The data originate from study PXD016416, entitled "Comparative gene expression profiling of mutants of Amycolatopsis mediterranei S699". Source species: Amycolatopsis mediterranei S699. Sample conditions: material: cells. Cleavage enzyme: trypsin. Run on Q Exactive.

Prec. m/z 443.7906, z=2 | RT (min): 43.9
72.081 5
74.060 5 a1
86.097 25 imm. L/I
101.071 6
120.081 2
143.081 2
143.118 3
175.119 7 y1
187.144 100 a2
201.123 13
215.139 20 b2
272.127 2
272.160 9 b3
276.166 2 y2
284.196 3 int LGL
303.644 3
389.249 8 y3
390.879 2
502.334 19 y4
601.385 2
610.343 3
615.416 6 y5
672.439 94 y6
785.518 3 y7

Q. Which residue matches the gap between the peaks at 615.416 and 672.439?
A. Between the peaks lies a gap of 57.023, matching glycine (G), for which the residue mass is 57.021.

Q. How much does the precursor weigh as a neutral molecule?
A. Neutral mass: 885.567 Da; formula: (m/z − 1.00728) × 2.

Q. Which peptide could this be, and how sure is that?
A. TLGLLLTR
Match probability: 0.99

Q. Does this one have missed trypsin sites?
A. No, none.

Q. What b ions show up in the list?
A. b2 and b3.

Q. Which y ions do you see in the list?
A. y1, y2, y3, y4, y5, y6 and y7.